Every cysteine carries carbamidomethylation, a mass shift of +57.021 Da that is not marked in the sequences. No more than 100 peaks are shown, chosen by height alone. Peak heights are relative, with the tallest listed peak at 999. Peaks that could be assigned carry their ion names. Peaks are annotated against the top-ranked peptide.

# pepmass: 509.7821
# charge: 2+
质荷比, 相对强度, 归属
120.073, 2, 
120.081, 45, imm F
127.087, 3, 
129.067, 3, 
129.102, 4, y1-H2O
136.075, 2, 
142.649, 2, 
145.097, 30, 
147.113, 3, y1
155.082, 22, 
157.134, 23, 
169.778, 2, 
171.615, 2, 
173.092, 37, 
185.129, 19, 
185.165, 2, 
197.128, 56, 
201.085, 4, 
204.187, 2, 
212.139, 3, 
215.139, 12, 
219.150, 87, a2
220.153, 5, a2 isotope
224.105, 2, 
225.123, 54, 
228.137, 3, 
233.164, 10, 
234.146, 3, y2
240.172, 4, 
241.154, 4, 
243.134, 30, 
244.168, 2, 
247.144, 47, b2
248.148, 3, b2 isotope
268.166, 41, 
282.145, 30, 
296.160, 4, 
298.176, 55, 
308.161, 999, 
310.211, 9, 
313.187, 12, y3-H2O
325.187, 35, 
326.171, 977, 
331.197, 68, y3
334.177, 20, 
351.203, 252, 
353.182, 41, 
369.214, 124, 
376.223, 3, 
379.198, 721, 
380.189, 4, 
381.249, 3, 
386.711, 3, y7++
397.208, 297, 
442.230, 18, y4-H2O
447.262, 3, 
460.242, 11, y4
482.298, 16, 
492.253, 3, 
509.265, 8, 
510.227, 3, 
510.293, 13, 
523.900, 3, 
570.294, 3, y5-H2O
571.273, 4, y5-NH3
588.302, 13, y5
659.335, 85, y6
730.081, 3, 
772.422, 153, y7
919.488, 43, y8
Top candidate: VFLAQEPSK
Chance of being right: 0.90
Elemental formula: C47H75N11O14
Mass error: +0.1 ppm
Intensity explained: 13%
Bond coverage: 8 of 8
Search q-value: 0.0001
Protein: Small ribosomal subunit protein bS6m (LOC113508382, A0A7E5X3F1)

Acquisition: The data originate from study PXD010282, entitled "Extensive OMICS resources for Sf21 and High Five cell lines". Species in the dataset: Spodoptera frugiperda and Trichoplusia ni. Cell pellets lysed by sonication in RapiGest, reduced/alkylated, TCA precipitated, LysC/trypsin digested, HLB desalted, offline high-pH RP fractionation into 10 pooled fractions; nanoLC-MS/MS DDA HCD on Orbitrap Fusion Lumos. Enzyme: trypsin. Where isotope peaks gave a fragment's charge, it was converted to its singly charged m/z.